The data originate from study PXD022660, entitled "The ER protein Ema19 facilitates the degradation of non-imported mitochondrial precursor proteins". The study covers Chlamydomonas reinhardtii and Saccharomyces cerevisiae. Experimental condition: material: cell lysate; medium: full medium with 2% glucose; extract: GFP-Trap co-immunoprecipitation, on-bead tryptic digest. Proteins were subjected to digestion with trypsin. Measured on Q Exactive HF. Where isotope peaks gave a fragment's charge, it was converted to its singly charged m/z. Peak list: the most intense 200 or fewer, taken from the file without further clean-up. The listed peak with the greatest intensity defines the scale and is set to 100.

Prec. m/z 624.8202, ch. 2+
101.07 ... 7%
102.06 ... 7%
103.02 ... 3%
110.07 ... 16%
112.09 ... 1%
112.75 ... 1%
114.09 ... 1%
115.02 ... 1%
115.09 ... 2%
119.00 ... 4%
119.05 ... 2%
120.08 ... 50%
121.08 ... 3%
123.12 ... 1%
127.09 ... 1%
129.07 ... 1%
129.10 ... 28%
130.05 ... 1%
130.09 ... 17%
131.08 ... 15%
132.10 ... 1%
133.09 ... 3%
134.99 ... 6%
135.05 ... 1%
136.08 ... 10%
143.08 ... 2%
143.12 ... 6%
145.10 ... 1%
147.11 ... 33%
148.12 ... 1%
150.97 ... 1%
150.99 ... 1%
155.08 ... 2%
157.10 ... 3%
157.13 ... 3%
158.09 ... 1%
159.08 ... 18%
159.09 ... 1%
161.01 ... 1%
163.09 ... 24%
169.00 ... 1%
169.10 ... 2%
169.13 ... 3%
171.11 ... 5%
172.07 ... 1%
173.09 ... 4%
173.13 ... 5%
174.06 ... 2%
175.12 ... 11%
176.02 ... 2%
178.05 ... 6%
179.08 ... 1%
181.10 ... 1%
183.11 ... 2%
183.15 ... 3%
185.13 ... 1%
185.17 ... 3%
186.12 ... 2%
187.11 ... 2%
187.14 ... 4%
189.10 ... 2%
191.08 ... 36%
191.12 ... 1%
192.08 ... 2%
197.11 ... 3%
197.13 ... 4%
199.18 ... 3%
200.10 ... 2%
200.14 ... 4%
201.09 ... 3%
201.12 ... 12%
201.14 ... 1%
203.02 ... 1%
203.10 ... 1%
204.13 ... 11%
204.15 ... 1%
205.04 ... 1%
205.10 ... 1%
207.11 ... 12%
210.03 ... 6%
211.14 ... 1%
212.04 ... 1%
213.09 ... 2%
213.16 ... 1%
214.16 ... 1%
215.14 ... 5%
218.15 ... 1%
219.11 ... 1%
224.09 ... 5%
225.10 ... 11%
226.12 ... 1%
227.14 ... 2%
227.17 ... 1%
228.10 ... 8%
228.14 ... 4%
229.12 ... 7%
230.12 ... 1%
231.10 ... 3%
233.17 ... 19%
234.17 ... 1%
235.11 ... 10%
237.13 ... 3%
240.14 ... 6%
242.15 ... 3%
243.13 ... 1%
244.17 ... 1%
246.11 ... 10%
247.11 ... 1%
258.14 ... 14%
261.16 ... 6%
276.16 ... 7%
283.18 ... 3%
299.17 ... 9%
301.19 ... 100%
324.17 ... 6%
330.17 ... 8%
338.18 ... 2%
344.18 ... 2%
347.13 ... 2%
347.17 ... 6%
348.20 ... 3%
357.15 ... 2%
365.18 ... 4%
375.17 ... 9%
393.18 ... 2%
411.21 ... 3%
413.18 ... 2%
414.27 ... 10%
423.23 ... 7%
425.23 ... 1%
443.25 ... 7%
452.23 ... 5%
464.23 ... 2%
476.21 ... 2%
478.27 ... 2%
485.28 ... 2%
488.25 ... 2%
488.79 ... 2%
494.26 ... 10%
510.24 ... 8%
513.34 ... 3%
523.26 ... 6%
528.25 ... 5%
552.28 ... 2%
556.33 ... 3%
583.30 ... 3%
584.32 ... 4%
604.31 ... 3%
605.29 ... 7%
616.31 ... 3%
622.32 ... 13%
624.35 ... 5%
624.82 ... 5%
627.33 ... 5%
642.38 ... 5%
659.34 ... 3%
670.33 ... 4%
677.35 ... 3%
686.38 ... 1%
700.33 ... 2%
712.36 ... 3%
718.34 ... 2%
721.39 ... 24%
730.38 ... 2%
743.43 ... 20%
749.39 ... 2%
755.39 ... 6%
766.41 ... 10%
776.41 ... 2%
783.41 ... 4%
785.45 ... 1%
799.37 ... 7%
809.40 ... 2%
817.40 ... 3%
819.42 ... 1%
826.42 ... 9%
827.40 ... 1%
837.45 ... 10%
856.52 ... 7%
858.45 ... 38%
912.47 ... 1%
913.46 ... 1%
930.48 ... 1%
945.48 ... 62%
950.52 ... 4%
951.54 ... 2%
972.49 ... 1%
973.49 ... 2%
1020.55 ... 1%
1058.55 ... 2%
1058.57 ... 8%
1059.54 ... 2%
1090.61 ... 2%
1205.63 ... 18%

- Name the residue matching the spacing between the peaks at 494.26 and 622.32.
  Subtraction gives 128.06, which matches the residue mass of glutamine (Q) (128.06).

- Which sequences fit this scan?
  [+43.0058]-FISHVQAFEK
Est. probability: 90%

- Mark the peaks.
  y_8 945.48 | imm. F 120.08 | y_7 858.45 | b_1 191.08 | y_1 147.11 | y_1-H2O 129.10 | a_1 163.09 | y_6 721.39 | y_1-NH3 130.09 | imm. H 110.07 | y_2-H2O 258.14 | y_5 622.32 | y_4 494.26 | internal VQA 299.17 | b_7 826.42 | y_9 1058.57 | b_4-H2O 510.24 | imm. Q 101.07 | y_2 276.16 | y_5-NH3 605.29 | imm. E 102.06 | y_3 423.23 | b_6 755.39 | internal SHV 324.17 | b_5 627.33 | b_4 528.25 | internal SHVQ 452.23 | precursor^2 624.82 | precursor-NH3^2 616.31 | y_5-H2O 604.31 | imm. F 13C 121.08 | internal ISH 338.18 | b_7-NH3 809.40 | y_8-H2O^2 464.23 | b_8 973.49 | internal QAFE 476.21 | b_1 13C 192.08 | y_1 13C 148.12

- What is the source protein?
  Clustered mitochondria protein 1 (CLU1, Q03690, Saccharomyces cerevisiae), residues 302 to 311.

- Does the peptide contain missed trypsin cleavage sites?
  Missed cleavages: none.

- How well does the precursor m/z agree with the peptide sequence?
  The calculated m/z comes out at 624.8222, for an error of -3.2 ppm.